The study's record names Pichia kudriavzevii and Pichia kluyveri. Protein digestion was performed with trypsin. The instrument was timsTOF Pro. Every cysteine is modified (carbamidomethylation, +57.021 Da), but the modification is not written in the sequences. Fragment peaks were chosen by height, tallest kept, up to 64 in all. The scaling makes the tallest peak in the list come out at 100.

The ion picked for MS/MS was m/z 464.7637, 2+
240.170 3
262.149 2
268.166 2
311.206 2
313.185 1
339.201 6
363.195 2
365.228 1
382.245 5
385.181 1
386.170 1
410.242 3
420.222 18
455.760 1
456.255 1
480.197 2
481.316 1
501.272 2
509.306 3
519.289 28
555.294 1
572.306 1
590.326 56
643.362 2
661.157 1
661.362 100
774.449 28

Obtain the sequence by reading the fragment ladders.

The precursor ion (m/z 464.7637, charge 2+) has a neutral mass of 927.513 Da.

y series, C-terminal end first, starting from the mass of water plus a proton (19.018):
y2 262.149: +243.131 = a gap consistent with D + K, or R + S
y3 363.195: +101.046 = T
y4 420.222: +57.027 = G
y5 519.289: +99.067 = V
y6 590.326: +71.037 = A
y7 661.362: +71.036 = A
y8 774.449: +113.087 = L/I
How far from the last y ion to MH+? 154.07 = a gap consistent with G + P

b ladder (N-terminus first), start = proton (1.007):
b 268.166: +267.159 = an unassigned stretch
b 339.201: +71.035 = A
b 410.242: +71.041 = A
b 509.306: +99.064 = V

Result: (154.07 Da)LAAVGT(243.131 Da), incomplete where a mass is shown. Leu and Ile weigh the same, so both are written L.

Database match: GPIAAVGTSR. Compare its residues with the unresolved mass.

154.07 = GP (calculated 154.074)
243.131 = SR (calculated 243.133)
The whole peptide comes to 927.514 Da, against 927.513 measured.

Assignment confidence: 99%
Matched peaks: 661.362 -> y7+, 590.326 -> y6+, 774.449 -> y8+, 519.289 -> y5+, 420.222 -> y4+, 339.201 -> b4+, 382.245 -> a5+, 410.242 -> b5+, 509.306 -> b6+, 240.170 -> a3+, 311.206 -> a4+, 268.166 -> b3+, 363.195 -> y3+, 262.149 -> y2+, 501.272 -> y5-H2O+, 643.362 -> y7-H2O+, 455.760 -> precursor-H2O++, 481.316 -> a6+, 456.255 -> precursor-NH3++, 572.306 -> y6-H2O+